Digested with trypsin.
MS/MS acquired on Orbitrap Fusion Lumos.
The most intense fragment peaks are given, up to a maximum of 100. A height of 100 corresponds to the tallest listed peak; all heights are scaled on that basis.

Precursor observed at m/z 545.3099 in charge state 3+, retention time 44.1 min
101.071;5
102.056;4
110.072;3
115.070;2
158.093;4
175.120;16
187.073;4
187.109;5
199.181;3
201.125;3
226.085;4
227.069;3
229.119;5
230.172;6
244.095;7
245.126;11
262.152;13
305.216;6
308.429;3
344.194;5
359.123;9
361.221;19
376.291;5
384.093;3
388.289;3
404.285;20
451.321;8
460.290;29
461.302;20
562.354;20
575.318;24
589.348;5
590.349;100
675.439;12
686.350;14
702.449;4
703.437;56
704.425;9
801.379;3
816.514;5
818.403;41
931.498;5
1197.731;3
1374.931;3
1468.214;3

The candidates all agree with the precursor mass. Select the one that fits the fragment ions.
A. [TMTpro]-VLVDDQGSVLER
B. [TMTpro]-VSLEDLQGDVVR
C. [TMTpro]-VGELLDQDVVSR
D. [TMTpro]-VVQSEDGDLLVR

The peptide is [TMTpro]-VGELLDQDVVSR (C). Matches (b and y ions) = 2 for A, 2 for B, 11 for C and 2 for D.

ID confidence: 99%
Labelled peaks: 175.120 (y1), 262.152 (y2), 361.221 (y3), 460.290 (y4), 575.318 (y5), 818.403 (y7), 404.285 (b1), 461.302 (b2), 590.349 (b3), 703.437 (b4), 816.514 (b5), 158.093 (y1-NH3), 245.126 (y2-NH3), 344.194 (y3-NH3), 686.350 (y6-NH3), 801.379 (y7-NH3), 376.291 (a1), 562.354 (a3), 675.439 (a4), 187.073 (internal GE), 187.109 (internal VS), 201.125 (internal LD-CO), 229.119 (internal LD), 244.095 (internal DQ), 359.123 (internal DQD), 101.071 (immonium Q), 102.056 (immonium E), 305.216 (whole tag)